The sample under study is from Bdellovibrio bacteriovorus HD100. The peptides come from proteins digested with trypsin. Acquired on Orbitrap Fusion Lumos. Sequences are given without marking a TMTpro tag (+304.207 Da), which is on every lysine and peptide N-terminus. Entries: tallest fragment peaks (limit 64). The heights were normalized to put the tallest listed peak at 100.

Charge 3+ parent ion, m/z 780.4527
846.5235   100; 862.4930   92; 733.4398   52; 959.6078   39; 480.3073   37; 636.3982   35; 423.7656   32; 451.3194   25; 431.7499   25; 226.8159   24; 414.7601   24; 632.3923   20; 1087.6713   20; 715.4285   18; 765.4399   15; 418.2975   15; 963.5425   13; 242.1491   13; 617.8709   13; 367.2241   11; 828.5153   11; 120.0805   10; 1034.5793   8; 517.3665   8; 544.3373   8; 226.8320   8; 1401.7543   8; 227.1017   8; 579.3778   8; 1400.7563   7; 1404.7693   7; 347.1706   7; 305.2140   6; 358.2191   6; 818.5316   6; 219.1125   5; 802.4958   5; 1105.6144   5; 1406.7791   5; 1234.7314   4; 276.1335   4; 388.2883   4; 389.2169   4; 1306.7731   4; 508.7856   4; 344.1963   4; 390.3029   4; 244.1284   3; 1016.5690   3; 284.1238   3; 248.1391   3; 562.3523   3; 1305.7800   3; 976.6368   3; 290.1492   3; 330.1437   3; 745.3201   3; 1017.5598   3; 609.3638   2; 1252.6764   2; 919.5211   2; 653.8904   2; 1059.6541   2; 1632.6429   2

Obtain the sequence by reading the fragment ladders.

The precursor m/z of 780.4527 at charge 3+ translates to a neutral mass of 2338.336 Da.

Here is the y series, read from the C-terminus and starting from water plus a proton (19.018):
y1 451.3194: +432.3016 = K(+304.21)
y2 579.3778: +128.0584 = Q
y3 636.3982: +57.0204 = G
y4 765.4399: +129.0417 = E
y5 862.4930: +97.0531 = P
y6 963.5425: +101.0495 = T
y7 1034.5793: +71.0368 = A
y8 1105.6144: +71.0351 = A
y9 1252.6764: +147.0620 = F
From the last y ion to the intact peptide (MH+): 1086.67 = an unread stretch

b ladder as read from the N-terminus, with a proton (1.007) as the base:
b1 418.2975: +417.2902 = L/I with the terminal +304.21
b2 517.3665: +99.0690 = V
b3 632.3923: +115.0258 = D
b4 733.4398: +101.0475 = T
b5 846.5235: +113.0837 = L/I
b6 959.6078: +113.0843 = L/I
b7 1087.6713: +128.0635 = Q
b8 1234.7314: +147.0601 = F
b9 1305.7800: +71.0486 = A

The match is the peptide IVDTLLQFAATPEGQK. Its calculated mass is 2338.339 Da. The steps do not tell L from I, so the letters chosen there are not shown by the ladders.

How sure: confident
Fragment annotation: 120.0805 = Imm-F, 219.1125 = int(FA), 227.1017 = int(PE), 242.1491 = int(LQ), 244.1284 = int(AAT), 248.1391 = int(QF-CO), 276.1335 = int(QF), 284.1238 = int(PEG), 290.1492 = int(FAA), 305.2140 = intact tag, 347.1706 = int(QFA), 389.2169 = int(LQF), 390.3029 = a1, 418.2975 = b1, 431.7499 = y5 2+, 451.3194 = y1, 508.7856 = y7-H2O 2+, 517.3665 = b2, 562.3523 = y2-NH3, 579.3778 = y2, 632.3923 = b3, 636.3982 = y3, 715.4285 = b4-H2O, 733.4398 = b4, 765.4399 = y4, 818.5316 = a5, 828.5153 = b5-H2O, 846.5235 = b5, 862.4930 = y5, 959.6078 = b6, 963.5425 = y6, 1016.5690 = y7-H2O, 1017.5598 = y7-NH3, 1034.5793 = y7, 1087.6713 = b7, 1105.6144 = y8, 1234.7314 = b8, 1252.6764 = y9, 1305.7800 = b9, 1306.7731 = b9 isotope